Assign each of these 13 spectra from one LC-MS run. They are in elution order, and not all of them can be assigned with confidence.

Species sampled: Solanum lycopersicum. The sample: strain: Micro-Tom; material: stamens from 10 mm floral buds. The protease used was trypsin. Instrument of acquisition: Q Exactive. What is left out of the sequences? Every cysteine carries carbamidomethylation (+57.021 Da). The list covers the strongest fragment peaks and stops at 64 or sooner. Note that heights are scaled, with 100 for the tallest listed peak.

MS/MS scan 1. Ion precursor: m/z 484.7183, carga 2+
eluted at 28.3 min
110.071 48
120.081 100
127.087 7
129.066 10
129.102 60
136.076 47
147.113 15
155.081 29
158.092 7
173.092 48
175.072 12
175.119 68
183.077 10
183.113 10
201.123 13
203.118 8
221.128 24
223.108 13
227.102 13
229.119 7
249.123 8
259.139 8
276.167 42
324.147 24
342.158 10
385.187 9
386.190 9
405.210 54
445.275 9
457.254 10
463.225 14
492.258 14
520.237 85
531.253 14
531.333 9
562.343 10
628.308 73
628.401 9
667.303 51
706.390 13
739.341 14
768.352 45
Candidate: EATFDETR
Reliability: 0.99
Mass error: -2.7 ppm | Source protein: Amine oxidase domain-containing protein (LOC101260476, A0A3Q7I979) | Residues: 279-286
Interpreted peaks: 120.081: F immonium; 158.092: y1-NH3+; 173.092: a2+; 175.119: y1+; 183.077: b2-H2O+; 221.128: int(TF-CO); 249.123: int(TF); 259.139: y2-NH3+; 276.167: y2+; 405.210: y3+; 520.237: y4+; 667.303: y5+; 768.352: y6+

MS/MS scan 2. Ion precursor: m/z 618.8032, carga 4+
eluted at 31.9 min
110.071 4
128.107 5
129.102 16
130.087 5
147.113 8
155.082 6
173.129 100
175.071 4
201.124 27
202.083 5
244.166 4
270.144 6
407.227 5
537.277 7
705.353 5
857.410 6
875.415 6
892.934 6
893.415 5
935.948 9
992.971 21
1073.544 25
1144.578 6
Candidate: TVSSINSAESSHQAPEGSGKEIEK
Reliability: 0.90
Mass error: +2.5 ppm | Source protein: Tudor domain-containing protein (LOC101268581, A0A3Q7HSC9) | Residues: 402-425
Interpreted peaks: 110.071: H immonium; 129.102: y1-H2O+; 130.087: y1-NH3+; 147.113: y1+; 173.129: a2+; 175.071: int(SS); 201.124: b2+; 202.083: int(NS); 270.144: b3-H2O+; 537.277: y10++; 705.353: y13++; 935.948: y18++; 992.971: y19++; 1073.544: y10+; 1144.578: y11+

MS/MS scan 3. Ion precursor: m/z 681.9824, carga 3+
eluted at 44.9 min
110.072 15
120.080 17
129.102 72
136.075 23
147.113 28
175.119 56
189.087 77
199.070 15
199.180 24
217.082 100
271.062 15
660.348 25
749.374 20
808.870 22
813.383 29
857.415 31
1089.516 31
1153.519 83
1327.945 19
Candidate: SENPTFSKPENPSFSM[Oxidation]TK
Reliability: 0.90
Mass error: -0.1 ppm
Interpreted peaks: 120.080: F immonium; 129.102: y1-H2O+; 147.113: y1+; 189.087: a2+; 199.070: b2-H2O+; 217.082: b2+; 813.383: y7+; 857.415: y15++; 1089.516: y10-CH4SO+; 1153.519: y10+

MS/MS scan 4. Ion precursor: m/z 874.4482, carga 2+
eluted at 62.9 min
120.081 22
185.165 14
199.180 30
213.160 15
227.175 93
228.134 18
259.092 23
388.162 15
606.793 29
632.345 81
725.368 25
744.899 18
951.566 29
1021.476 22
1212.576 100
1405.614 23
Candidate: IIVQCLNQM[Oxidation]PSGMIK
Reliability: 0.60
Interpreted peaks: 185.165: int(IV-CO); 199.180: a2+; 213.160: int(IV); 227.175: b2+; 228.134: int(VQ); 388.162: int(VQC); 632.345: y6+; 1021.476: y9+; 1405.614: y12-NH3+

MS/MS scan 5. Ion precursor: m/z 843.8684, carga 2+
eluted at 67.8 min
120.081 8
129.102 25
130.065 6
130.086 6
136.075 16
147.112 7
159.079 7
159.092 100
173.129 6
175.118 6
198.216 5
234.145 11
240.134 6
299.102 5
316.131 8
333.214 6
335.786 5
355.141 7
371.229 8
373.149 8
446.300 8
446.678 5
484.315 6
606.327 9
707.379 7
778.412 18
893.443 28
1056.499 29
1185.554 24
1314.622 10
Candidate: ADWEEYDATCLVSK
Reliability: 0.99
Mass error: -1.2 ppm | Source protein: S-formylglutathione hydrolase (LOC101260331, A0A3Q7FYL1) | Residues: 200-213
Interpreted peaks: 129.102: y1-H2O+; 130.086: y1-NH3+; 136.075: Y immonium; 147.112: y1+; 159.079: a2+; 159.092: W immonium; 234.145: y2+; 316.131: int(WE); 333.214: y3+; 355.141: b3-H2O+; 373.149: b3+; 446.300: y4+; 606.327: y5+; 707.379: y6+; 778.412: y7+; 893.443: y8+; 1056.499: y9+; 1185.554: y10+

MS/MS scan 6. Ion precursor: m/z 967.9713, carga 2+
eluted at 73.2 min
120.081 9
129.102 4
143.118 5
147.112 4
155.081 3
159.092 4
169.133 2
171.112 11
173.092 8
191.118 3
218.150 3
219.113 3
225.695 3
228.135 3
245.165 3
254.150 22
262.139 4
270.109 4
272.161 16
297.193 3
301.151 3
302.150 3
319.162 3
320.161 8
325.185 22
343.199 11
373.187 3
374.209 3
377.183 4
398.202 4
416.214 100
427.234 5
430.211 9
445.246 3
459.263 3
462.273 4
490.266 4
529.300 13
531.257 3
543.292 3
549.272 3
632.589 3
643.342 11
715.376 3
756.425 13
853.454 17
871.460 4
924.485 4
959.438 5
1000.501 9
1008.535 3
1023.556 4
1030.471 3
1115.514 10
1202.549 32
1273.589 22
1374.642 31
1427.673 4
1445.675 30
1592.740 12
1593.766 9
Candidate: GITAFATASDEDLNLPGDK
Reliability: 0.99
Mass error: +0.6 ppm | Source protein: Dolichyl-diphosphooligosaccharide--protein glycosyltransferase subunit 2 (A0A3Q7H898) | Residues: 35-53
Interpreted peaks: 120.081: F immonium; 129.102: y1-H2O+; 143.118: a2+; 147.112: y1+; 155.081: int(PG); 171.112: b2+; 173.092: int(TA); 191.118: int(AF-CO); 219.113: int(AF); 228.135: int(LN); 254.150: b3-H2O+; 262.139: y2+; 270.109: int(PGD); 272.161: b3+; 301.151: y3-H2O+; 302.150: int(TAF-H2O); 319.162: y3+; 320.161: int(TAF); 325.185: b4-H2O+; 343.199: b4+; 398.202: y4-H2O+; 416.214: y4+; 462.273: a5+; 490.266: b5+; 529.300: y5+; 543.292: b6-H2O+; 643.342: y6+; 715.376: b8-H2O+; 756.425: y7+; 853.454: y8-H2O+; 871.460: y8+; 1000.501: y9+; 1115.514: y10+; 1202.549: y11+; 1273.589: y12+; 1374.642: y13+; 1427.673: y14-H2O+; 1445.675: y14+; 1592.740: y15+

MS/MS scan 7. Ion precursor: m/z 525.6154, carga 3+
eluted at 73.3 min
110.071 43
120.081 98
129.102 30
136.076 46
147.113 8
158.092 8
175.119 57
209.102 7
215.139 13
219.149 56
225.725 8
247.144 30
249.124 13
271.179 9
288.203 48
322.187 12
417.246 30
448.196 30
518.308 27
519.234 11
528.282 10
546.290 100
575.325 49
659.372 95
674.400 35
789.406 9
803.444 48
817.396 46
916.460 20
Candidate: YFHALGAGVIEEIR
Reliability: 0.99
Mass error: -0.6 ppm | Source protein: RRM domain-containing protein (LOC101265651, A0A3Q7GY69) | Residues: 279-292
Interpreted peaks: 110.071: H immonium; 120.081: F immonium; 136.076: Y immonium; 158.092: y1-NH3+; 175.119: y1+; 209.102: int(HA); 271.179: y2-NH3+; 288.203: y2+; 322.187: int(HAL); 417.246: y3+; 448.196: b3+; 519.234: b4+; 528.282: y4-H2O+; 546.290: y4+; 659.372: y5+; 789.406: a8+; 817.396: b8+; 916.460: b9+

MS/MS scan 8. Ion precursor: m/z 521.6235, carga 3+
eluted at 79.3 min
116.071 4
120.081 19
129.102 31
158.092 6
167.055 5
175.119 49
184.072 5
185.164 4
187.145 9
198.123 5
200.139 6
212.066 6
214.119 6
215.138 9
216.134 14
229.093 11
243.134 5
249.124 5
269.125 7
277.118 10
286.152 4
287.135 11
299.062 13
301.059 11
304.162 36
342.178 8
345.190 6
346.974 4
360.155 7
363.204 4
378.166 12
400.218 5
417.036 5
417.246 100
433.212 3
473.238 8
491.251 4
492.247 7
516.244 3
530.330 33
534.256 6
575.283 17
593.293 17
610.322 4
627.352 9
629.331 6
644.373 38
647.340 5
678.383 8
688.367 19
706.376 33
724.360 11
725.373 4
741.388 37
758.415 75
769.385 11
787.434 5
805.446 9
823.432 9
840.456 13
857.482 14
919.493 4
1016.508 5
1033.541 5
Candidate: SKFETLVNNLIER
Reliability: 0.98
Mass error: +1.4 ppm | Source protein: Heat shock 70 kDa protein, mitochondrial (LOC101267273, A0A3Q7ERM5) | Residues: 352-364
Interpreted peaks: 120.081: F immonium; 158.092: y1-NH3+; 175.119: y1+; 187.145: int(TL-CO); 198.123: b2-H2O+; 214.119: int(VN); 215.138: int(TL); 216.134: b2+; 229.093: int(NN); 243.134: int(IE); 249.124: int(FE-CO); 277.118: int(FE); 286.152: y2-H2O+; 287.135: y2-NH3+; 304.162: y2+; 342.178: int(NNL); 345.190: b3-H2O+; 360.155: int(FET-H2O); 363.204: b3+; 378.166: int(FET); 400.218: y3-NH3+; 417.246: y3+; 491.251: int(FETL); 492.247: b4+; 530.330: y4+; 575.283: b5-H2O+; 593.293: b5+; 627.352: y5-NH3+; 644.373: y5+; 678.383: a6+; 688.367: b6-H2O+; 706.376: b6+; 741.388: y6-NH3+; 758.415: y6+; 787.434: b7-H2O+; 805.446: b7+; 840.456: y7-NH3+; 857.482: y7+; 919.493: b8+; 1016.508: b9-NH3+

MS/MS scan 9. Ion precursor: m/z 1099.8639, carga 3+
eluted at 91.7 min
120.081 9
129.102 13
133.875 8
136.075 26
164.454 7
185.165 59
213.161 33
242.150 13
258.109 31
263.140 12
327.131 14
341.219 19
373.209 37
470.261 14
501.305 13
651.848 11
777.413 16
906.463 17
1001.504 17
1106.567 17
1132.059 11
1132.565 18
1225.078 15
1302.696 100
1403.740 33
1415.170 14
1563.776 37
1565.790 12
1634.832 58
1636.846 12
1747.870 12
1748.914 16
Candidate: VLQESYEADSVEEALACTPVSIEFEKPEK
Reliability: 0.99
Mass error: +1.6 ppm | Source protein: Uncharacterized protein (A0A3Q7GR11) | Residues: 231-259
Interpreted peaks: 120.081: F immonium; 129.102: y1-H2O+; 136.075: Y immonium; 185.165: a2+; 213.161: b2+; 242.150: y4-H2O++; 258.109: int(QE); 341.219: b3+; 373.209: y3+; 470.261: b4+; 501.305: y4+; 651.848: y11++; 777.413: y6+; 906.463: y7+; 1106.567: y9+; 1132.059: y20++; 1132.565: y20++ iso1; 1225.078: y22++; 1302.696: y11+; 1403.740: y12+; 1563.776: y13+; 1634.832: y14+; 1747.870: y15+

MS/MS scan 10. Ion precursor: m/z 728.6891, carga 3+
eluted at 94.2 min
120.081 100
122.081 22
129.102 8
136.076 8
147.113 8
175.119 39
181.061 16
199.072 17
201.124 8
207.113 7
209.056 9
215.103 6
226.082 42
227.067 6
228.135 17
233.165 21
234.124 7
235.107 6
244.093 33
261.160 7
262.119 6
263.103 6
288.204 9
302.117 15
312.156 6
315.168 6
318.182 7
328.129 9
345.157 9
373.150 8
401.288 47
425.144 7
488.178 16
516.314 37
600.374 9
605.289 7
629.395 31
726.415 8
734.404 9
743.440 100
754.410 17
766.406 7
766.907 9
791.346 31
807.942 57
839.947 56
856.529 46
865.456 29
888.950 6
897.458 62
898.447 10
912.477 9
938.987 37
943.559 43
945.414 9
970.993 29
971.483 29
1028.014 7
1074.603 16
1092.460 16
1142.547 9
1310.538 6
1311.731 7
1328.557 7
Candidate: ENFDFRPGM[Oxidation]MSINLDLLR
Reliability: 0.99
Mass error: -2.2 ppm | Source protein: S-adenosylmethionine synthase 3 (SAM3, P43282) | Residues: 339-356
Interpreted peaks: 120.081: F immonium; 175.119: y1+; 201.124: int(SI); 226.082: b2-H2O+; 227.067: b2-NH3+; 228.135: int(IN); 234.124: int(NF-CO); 235.107: int(FD-CO); 244.093: b2+; 262.119: int(NF); 263.103: int(FD); 288.204: y2+; 302.117: int(PGM[Oxidation]); 315.168: int(SIN); 373.150: b3-H2O+; 401.288: y3+; 488.178: b4-H2O+; 516.314: y4+; 629.395: y5+; 726.415: y6-NH3+; 743.440: y6+; 766.406: y13++; 766.907: y13++ iso1; 791.346: b6-H2O+; 807.942: y14-CH4SO++; 839.947: y14++; 856.529: y7+; 865.456: y15-CH4SO++; 888.950: y15-NH3++; 897.458: y15++; 938.987: y16-CH4SO++; 943.559: y8+; 945.414: b8-H2O+; 970.993: y16++; 1028.014: y17++; 1074.603: y9+; 1092.460: b9-H2O+; 1310.538: b11-H2O+; 1328.557: b11+

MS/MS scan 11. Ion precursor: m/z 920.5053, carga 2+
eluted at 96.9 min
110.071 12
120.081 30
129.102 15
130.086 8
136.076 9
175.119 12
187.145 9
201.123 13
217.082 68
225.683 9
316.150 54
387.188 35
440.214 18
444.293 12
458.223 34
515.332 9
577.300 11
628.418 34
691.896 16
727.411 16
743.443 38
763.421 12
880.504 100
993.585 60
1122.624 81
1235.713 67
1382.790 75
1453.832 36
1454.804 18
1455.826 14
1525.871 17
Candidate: SEVAAFLEIHDIAGLVR
Reliability: 0.99
Mass error: +3.8 ppm | Source protein: Obg-like ATPase 1 (LOC101266277, A0A3Q7EY39) | Residues: 84-100
Interpreted peaks: 110.071: H immonium; 120.081: F immonium; 175.119: y1+; 217.082: b2+; 316.150: b3+; 387.188: b4+; 440.214: b5-H2O+; 444.293: y4+; 458.223: b5+; 515.332: y5+; 628.418: y6+; 691.896: y12++; 727.411: y13++; 743.443: y7+; 880.504: y8+; 993.585: y9+; 1122.624: y10+; 1235.713: y11+; 1382.790: y12+; 1453.832: y13+

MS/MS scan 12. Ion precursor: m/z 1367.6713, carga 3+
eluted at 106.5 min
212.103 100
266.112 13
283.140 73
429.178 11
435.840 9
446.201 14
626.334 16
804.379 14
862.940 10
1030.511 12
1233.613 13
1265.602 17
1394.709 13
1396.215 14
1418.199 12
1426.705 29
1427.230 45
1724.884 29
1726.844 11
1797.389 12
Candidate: NPAYPDTLYVDPLIGPDTVSTM[Oxidation]PDQALQAFIDHGSVAR
Reliability: 0.60
Interpreted peaks: 212.103: b2+; 266.112: b3-NH3+; 283.140: b3+; 429.178: b4-NH3+; 446.201: b4+; 626.334: y6+; 862.940: y16++; 1030.511: y19++; 1394.709: y27-CH4SO++; 1418.199: y27-NH3++; 1426.705: y27++; 1724.884: y16+; 1726.844: b16+

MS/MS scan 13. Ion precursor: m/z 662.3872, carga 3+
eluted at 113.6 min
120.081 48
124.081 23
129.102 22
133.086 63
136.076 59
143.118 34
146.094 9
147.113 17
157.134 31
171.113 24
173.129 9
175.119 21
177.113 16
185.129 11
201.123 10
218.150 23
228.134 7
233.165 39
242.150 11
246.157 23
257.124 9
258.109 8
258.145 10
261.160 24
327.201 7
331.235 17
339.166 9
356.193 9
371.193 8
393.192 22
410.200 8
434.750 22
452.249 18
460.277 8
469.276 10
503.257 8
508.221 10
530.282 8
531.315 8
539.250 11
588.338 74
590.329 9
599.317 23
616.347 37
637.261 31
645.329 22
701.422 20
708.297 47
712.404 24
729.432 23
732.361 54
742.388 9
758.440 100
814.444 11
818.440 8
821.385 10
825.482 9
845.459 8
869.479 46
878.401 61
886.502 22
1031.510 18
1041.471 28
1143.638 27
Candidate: LFAANVLISGLQGLGAEIAK
Reliability: 0.99
Mass error: +2.0 ppm | Source protein: E1 ubiquitin-activating enzyme (LOC101253520, A0A3Q7I083) | Residues: 99-118
Interpreted peaks: 120.081: F immonium; 129.102: y1-H2O+; 143.118: int(GL-CO); 147.113: y1+; 157.134: int(IA-CO); 171.113: int(GL); 185.129: int(IA); 201.123: y2-NH3+; 218.150: y2+; 228.134: int(GLG); 233.165: a2+; 242.150: int(LQ); 257.124: int(AAN); 258.109: int(GAE); 258.145: int(ISG); 261.160: b2+; 327.201: int(NVL); 331.235: y3+; 356.193: int(AANV); 371.193: int(LGAE); 434.750: y9-H2O++; 460.277: y4+; 531.315: y5+; 588.338: y6+; 599.317: b6-NH3+; 616.347: b6+; 701.422: y7+; 712.404: b7-NH3+; 729.432: b7+; 758.440: y8+; 825.482: b8-NH3+; 869.479: y9-NH3+; 886.502: y9+; 1143.638: y12+